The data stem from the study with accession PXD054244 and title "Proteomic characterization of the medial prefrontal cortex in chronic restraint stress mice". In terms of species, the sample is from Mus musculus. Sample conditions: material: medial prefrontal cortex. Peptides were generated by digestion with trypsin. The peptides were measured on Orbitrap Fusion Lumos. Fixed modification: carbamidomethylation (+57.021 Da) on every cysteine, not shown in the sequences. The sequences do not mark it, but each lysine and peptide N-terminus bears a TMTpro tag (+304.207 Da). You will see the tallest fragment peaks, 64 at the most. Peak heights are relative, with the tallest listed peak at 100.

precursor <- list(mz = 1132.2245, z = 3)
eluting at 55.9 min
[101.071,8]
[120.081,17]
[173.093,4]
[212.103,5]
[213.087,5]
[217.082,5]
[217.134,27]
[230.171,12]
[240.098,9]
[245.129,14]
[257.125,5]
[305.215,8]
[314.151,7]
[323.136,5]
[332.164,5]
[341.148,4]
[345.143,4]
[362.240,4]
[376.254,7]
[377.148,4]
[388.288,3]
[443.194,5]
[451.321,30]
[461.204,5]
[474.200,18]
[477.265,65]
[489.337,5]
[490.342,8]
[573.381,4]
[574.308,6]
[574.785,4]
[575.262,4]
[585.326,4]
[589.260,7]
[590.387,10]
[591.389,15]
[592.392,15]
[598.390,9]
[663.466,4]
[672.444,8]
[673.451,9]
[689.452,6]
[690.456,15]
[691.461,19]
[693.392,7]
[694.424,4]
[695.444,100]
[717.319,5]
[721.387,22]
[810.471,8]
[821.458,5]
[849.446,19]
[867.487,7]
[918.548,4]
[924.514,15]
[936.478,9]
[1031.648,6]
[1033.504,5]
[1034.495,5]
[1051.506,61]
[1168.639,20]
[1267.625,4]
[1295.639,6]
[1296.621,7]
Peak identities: 451.321 -> y1 +K, 598.390 -> y2 +F, 695.444 -> y3 +P, 810.471 -> y4 +D, 867.487 -> y5 +G, 924.514 -> y6 +G, 1168.639 -> y8 +PF, 362.240 -> b1 +G, 477.265 -> b2 +D, 721.387 -> b4 +PF, 849.446 -> b5 +Q, 936.478 -> b6 +S, 1051.506 -> b7 +D, 1295.639 -> b9 +PF, 1033.504 -> b7-H2O, 693.392 -> a4, 1267.625 -> a9, 173.093 -> int TA, 213.087 -> int DP, 217.082 -> int SE, 217.134 -> int PF-CO, 245.129 -> int PF, 257.125 -> int QQ, 314.151 -> int PFS-H2O, 332.164 -> int PFS, 345.143 -> int SEQ, 377.148 -> int FGGD, 461.204 -> int PFSE, 474.200 -> int PFGGD, 589.260 -> int PFSEQ, 717.319 -> int PFSEQQ, 101.071 -> Imm-Q, 120.081 -> Imm-F, 305.215 -> tag ion
Best hit: GDPFQSDPFSEQQTAATDPFGGDPFK
How sure: 0.99
Other candidates: none close
Modifications: only the fixed ones | Theoretical neutral mass: 3393.6287 Da | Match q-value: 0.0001 | From protein: Epidermal growth factor receptor substrate 15-like 1 (Eps15l1, Q60902) | Protein positions: 637-662 | Order not shown by the fragments: P3-F4, P8-F9, S10-D18, P19-F20